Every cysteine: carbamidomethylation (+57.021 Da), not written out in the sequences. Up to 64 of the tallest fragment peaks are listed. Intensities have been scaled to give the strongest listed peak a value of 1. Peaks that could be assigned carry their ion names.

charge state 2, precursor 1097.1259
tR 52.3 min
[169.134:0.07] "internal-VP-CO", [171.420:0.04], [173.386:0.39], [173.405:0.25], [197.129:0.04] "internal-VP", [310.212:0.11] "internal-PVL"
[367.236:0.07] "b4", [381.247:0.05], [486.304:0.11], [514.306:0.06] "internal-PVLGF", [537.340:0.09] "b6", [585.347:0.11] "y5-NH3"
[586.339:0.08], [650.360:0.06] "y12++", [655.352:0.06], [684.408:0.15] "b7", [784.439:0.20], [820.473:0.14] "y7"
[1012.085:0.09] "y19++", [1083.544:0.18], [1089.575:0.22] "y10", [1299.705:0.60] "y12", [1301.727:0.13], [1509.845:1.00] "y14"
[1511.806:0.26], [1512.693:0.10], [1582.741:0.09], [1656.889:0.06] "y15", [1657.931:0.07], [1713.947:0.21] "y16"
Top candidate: AVPVLGFPIPLPGDAFQVLSR
Match confidence: 90%
Molecular formula: C105H165N25O26
Calculated monoisotopic mass: 2192.2358 Da
Precursor error: +0.7 ppm
Bond coverage: 8 of 20
Protein match: Uncharacterized protein (FEAC_14270, A0A0D8FU33)
Protein positions: 35-55
Measured neutral mass: 2192.237 Da
Peptide ends: one end was not made by the enzyme

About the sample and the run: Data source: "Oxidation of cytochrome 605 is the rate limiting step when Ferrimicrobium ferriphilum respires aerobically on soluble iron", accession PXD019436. Species sampled: Ferrimicrobium acidiphilum DSM 19497. Sample conditions: run type: fraction series; strain: DSM 19497; material: cells; fraction: basic reverse phase fraction 08. Digestion enzyme: trypsin. MS/MS on Orbitrap Fusion, fragmentation by HCD.